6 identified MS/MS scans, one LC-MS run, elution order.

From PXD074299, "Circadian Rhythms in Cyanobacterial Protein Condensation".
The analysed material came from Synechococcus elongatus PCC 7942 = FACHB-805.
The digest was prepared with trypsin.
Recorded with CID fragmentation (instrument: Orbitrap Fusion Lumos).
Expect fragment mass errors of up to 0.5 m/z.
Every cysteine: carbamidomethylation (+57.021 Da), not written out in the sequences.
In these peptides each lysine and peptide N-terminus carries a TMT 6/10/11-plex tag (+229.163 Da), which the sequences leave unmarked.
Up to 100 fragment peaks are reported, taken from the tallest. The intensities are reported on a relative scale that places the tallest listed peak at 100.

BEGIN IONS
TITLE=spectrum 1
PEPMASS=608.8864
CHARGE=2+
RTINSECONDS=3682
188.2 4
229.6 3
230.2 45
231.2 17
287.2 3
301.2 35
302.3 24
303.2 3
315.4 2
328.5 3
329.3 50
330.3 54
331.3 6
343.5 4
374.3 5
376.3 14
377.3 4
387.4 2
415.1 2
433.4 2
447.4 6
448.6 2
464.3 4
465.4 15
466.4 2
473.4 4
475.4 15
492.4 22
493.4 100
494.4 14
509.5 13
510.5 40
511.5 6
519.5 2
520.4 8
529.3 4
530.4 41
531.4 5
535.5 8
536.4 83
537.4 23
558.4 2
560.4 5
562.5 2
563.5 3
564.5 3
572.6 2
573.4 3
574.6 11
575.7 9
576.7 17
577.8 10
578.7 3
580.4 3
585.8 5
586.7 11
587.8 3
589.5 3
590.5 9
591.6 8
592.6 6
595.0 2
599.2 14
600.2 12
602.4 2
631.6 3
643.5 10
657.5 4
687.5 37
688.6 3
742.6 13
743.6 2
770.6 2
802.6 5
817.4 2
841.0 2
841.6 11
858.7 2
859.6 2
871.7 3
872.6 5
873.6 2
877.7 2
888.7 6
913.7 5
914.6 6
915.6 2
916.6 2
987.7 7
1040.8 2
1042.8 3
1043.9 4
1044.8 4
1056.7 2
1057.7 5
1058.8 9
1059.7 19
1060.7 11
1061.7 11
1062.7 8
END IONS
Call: GQDIVVK (90%)
Labelled peaks: 287.2 [b1], 376.3 [y1], 377.3 [y1 isotope], 387.4 [a2], 475.4 [y2], 530.4 [b3], 531.4 [b3 isotope], 574.6 [y3], 643.5 [b4], 687.5 [y4], 688.6 [y4 isotope], 742.6 [b5], 743.6 [b5 isotope], 802.6 [y5], 841.6 [b6], 913.7 [y6-NH3]

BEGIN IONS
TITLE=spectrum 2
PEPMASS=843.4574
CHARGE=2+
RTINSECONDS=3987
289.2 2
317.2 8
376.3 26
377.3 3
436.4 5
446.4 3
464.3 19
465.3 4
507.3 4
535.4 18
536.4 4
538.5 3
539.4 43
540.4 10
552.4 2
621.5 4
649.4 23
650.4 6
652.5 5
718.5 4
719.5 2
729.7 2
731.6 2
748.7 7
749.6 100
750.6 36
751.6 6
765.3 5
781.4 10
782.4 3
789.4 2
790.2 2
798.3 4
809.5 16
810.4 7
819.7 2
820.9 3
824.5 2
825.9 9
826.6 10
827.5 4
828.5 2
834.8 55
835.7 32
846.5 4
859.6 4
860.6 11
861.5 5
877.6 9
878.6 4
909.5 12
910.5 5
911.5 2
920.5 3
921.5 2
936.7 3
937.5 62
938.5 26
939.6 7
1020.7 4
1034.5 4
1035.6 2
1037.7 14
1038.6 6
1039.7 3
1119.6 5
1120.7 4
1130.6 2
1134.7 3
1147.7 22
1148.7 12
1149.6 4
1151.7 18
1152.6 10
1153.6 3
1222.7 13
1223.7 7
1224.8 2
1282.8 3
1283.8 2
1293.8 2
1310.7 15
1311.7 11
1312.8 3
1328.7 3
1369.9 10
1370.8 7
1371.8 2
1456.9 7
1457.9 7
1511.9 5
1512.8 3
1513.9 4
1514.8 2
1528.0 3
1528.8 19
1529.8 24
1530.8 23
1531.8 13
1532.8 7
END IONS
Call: SFANCQPIYK (99%)
Labelled peaks: 289.2 [a1], 317.2 [b1], 376.3 [y1], 377.3 [y1 isotope], 436.4 [a2], 446.4 [b2-H2O], 464.3 [b2], 465.3 [b2 isotope], 507.3 [a3], 535.4 [b3], 536.4 [b3 isotope], 539.4 [y2], 540.4 [y2 isotope], 621.5 [a4], 649.4 [b4], 650.4 [b4 isotope], 652.5 [y3], 731.6 [y4-H2O], 749.6 [y4], 750.6 [y4 isotope], 781.4 [a5], 809.5 [b5], 810.4 [b5 isotope], 834.8 [precursor-H2O++], 859.6 [y5-H2O], 860.6 [y5-NH3], 861.5 [y5-NH3 isotope], 877.6 [y5], 878.6 [y5 isotope], 909.5 [a6], 920.5 [b6-NH3], 937.5 [b6], 938.5 [b6 isotope], 1020.7 [y6-NH3], 1034.5 [b7], 1035.6 [b7 isotope], 1037.7 [y6], 1038.6 [y6 isotope], 1119.6 [a8], 1130.6 [b8-NH3], 1134.7 [y7-NH3], 1147.7 [b8], 1148.7 [b8 isotope], 1151.7 [y7], 1152.6 [y7 isotope], 1222.7 [y8], 1223.7 [y8 isotope], 1310.7 [b9], 1311.7 [b9 isotope], 1369.9 [y9], 1370.8 [y9 isotope]

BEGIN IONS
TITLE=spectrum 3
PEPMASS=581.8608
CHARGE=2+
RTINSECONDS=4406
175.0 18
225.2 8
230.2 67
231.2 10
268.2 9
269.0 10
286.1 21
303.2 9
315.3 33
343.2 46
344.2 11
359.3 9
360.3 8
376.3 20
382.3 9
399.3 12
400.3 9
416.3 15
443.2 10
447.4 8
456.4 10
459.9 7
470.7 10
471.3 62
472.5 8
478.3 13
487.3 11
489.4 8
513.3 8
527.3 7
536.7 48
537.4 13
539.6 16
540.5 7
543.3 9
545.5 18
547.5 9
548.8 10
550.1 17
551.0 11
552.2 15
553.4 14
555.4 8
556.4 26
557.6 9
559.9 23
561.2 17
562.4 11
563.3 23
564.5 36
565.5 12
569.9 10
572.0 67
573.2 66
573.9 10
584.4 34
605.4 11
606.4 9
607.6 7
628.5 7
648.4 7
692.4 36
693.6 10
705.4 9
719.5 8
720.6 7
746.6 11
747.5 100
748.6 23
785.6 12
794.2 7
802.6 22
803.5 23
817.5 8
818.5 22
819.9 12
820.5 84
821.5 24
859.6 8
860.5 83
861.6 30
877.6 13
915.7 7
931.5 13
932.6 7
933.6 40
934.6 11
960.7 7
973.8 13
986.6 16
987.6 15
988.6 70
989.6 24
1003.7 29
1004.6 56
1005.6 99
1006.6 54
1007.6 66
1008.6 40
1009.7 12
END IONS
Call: LQLYLQR (99%)
Labelled peaks: 175.0 [y1], 303.2 [y2], 315.3 [a1], 343.2 [b1], 399.3 [y3-NH3], 416.3 [y3], 443.2 [a2], 471.3 [b2], 472.5 [b2 isotope], 556.4 [a3], 584.4 [b3], 692.4 [y5], 719.5 [a4], 747.5 [b4], 748.6 [b4 isotope], 803.5 [y6-NH3], 820.5 [y6], 821.5 [y6 isotope], 860.5 [b5], 861.6 [b5 isotope], 960.7 [a6], 988.6 [b6], 989.6 [b6 isotope]

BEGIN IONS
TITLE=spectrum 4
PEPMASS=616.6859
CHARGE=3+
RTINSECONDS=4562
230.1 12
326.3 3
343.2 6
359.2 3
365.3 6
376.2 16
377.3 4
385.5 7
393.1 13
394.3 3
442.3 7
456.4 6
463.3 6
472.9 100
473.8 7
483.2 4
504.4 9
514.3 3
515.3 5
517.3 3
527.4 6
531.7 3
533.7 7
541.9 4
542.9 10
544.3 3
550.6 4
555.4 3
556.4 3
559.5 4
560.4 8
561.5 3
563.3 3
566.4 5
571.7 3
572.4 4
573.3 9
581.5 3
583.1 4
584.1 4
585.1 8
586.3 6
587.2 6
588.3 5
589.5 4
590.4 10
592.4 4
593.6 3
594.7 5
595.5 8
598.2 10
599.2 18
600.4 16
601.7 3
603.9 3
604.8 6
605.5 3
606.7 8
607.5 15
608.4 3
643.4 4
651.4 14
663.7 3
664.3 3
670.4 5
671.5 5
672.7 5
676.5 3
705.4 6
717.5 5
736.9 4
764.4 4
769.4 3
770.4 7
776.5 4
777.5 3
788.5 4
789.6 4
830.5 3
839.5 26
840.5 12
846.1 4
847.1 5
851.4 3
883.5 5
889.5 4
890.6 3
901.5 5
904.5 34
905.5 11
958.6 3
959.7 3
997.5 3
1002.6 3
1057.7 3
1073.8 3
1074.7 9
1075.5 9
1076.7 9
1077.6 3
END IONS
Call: GGGLQGALNSLM[Oxidation]QK (90%)
Labelled peaks: 376.2 [y1], 377.3 [y1 isotope], 504.4 [y2], 514.3 [b4], 542.9 [b10++], 590.4 [b11-H2O++], 599.2 [b11++], 651.4 [y3], 764.4 [y4], 770.4 [b7], 851.4 [y5], 883.5 [b8], 997.5 [b9]

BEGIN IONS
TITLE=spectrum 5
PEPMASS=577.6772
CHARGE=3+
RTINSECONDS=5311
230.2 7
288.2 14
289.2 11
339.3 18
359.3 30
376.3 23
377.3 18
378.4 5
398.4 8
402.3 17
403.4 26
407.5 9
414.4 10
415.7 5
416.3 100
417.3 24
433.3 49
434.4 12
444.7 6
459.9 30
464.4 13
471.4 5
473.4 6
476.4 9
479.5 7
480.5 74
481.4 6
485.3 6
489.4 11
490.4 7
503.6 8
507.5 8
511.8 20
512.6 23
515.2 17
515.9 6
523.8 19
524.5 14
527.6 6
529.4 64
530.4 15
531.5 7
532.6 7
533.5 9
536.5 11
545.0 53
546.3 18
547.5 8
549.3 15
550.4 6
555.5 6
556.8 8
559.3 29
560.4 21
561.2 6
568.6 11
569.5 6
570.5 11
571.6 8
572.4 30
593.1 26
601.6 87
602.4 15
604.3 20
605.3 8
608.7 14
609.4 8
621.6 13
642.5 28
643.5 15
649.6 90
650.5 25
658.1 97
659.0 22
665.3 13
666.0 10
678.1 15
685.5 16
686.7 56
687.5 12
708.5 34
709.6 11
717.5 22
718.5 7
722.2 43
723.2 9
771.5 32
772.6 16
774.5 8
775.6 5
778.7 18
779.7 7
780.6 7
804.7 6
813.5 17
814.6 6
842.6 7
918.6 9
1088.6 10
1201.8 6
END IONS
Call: FAPYPIQIGLLNR (90%) or VGFAIGNAELIGALR isolated at M+1 (5%)
More than one peptide fits the precursor and some of the fragments.
Labelled peaks (first sequence): 402.3 [y3], 407.5 [y7++], 459.9 [b6++], 512.6 [y9++], 515.2 [y4], 523.8 [b7++], 572.4 [y5], 642.5 [y11++], 678.1 [y12++], 685.5 [y6], 708.5 [b4], 709.6 [b4 isotope], 722.2 [b11++], 813.5 [y7], 814.6 [y7 isotope], 918.6 [b6]

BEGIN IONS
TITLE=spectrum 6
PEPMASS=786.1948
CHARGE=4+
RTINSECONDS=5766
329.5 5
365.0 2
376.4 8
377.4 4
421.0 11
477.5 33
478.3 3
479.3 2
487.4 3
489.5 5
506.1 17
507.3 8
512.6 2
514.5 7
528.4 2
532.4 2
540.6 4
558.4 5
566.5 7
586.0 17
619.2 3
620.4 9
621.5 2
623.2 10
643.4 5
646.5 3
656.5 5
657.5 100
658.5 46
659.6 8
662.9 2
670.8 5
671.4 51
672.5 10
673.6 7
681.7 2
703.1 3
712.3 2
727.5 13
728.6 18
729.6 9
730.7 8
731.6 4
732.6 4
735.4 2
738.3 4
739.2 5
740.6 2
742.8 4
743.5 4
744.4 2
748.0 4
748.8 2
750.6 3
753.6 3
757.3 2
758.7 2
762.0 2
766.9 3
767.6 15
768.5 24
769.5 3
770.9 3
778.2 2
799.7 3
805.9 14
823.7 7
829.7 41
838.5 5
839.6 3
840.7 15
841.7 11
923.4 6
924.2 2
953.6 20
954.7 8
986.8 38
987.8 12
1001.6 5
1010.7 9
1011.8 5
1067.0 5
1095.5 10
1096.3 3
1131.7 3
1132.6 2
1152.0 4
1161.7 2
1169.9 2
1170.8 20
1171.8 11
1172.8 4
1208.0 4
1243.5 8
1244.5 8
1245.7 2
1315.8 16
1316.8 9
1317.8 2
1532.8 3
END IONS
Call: IANAQLIGCPGCYPTASLLALAPALK (99%)
Labelled peaks: 376.4 [y1], 421.0 [b6++], 477.5 [b7++], 489.5 [y2], 506.1 [b8++], 528.4 [b3], 586.0 [b9++], 657.5 [y4], 658.5 [y4 isotope], 727.5 [b5], 728.6 [y5], 729.6 [y5 isotope], 748.0 [y13++], 829.7 [y14++], 840.7 [b6], 953.6 [b7], 954.7 [b7 isotope], 986.8 [y17++], 1010.7 [b8], 1011.8 [b8 isotope], 1095.5 [y19++], 1170.8 [b9], 1171.8 [b9 isotope], 1243.5 [b22++]